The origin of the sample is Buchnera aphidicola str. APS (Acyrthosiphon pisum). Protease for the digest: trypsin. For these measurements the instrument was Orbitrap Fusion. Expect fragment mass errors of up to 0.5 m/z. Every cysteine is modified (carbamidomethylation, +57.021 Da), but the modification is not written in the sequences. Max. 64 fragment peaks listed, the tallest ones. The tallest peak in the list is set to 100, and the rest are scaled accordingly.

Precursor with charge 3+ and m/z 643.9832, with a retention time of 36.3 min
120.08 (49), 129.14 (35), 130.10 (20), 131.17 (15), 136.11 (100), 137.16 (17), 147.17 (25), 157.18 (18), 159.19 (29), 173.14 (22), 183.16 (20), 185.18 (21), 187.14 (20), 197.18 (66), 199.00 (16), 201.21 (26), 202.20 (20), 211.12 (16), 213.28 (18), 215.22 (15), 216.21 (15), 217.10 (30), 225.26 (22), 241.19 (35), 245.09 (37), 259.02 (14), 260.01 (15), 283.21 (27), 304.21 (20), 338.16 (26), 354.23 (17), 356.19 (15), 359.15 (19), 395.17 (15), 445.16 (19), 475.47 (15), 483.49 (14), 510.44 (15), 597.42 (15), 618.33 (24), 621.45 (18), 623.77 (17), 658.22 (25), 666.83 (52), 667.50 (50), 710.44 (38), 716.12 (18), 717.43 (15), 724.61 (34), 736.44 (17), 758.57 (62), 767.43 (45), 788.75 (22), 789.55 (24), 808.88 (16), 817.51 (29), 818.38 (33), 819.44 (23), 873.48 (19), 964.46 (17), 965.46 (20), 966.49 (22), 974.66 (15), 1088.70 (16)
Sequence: [Gln->pyro-Glu]-QLEEDPFNTYIANHKK
Match confidence: 0.99
Modifications: cyclisation to pyroglutamate on the N-terminus
Elemental formula: C87H128N22O28
Monoisotopic mass: 1928.9268 Da
Precursor mass error: +0.5 ppm
Explained intensity: 37%
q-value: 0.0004
Stretches of unproven order: Q1-L2, A12-K15
Ion assignments: 120.08: imm(F), 129.14: y1-H2O, 136.11: imm(Y), 147.17: y1, 197.18: a2, 225.26: b2, 354.23: b3, 395.17: y3-NH3, 445.16: y11^3, 483.49: y12^3 or b4, 597.42: y5, 618.33: y10^2, 666.83: y11^2, 710.44: y6, 724.61: y12^2, 788.75: y13^2, 873.48: y7, 974.66: y8, 1088.70: y9